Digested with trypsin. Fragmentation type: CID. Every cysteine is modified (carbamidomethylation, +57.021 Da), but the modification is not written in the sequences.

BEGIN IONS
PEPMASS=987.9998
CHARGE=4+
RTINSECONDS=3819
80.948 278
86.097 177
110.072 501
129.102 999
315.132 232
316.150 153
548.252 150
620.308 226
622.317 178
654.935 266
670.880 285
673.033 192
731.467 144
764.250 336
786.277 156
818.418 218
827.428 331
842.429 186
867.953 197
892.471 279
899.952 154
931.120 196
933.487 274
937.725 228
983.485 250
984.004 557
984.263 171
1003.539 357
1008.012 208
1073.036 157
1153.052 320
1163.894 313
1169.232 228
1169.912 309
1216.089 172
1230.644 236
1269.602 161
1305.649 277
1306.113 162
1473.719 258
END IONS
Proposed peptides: no confident match
Observed mass: 3947.970 Da